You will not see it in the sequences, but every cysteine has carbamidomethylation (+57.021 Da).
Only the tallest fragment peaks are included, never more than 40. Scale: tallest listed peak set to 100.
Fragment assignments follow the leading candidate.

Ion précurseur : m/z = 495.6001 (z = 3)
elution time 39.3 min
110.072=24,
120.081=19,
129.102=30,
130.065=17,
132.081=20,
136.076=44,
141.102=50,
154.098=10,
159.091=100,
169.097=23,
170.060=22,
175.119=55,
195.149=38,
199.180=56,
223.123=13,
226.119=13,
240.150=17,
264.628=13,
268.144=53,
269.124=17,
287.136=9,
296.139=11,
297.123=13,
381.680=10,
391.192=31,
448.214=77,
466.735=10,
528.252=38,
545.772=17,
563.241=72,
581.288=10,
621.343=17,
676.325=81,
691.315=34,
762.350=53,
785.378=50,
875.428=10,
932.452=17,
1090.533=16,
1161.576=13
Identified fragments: 175.119 = y1 | 391.192 = y3 | 528.252 = y4 | 264.628 = y4++ | 691.315 = y5 | 762.350 = y6 | 381.680 = y6++ | 875.428 = y7 | 932.452 = y8 | 466.735 = y8++ | 1090.533 = y10 | 545.772 = y10++ | 1161.576 = y11 | 581.288 = y11++ | 287.136 = y2-NH3 | 199.180 = a2 | 226.119 = internal PAG | 110.072 = imm. H | 136.076 = imm. Y
Candidate peptides:
1) LIPAGTGLAYHSER (confidence 0.99)
PTMs: none | Elemental formula: C66H105N19O20 | Calculated mass: 1483.7783 Da | Backbone bonds with an ion: 9 of 13 | Measured neutral mass: 1483.778 Da | Order not fixed by the main ion series: L1-P3, G5-T6, S12-E13

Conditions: The proteins underwent trypsin digestion. MS2 spectra: HCD, acquired on Q Exactive.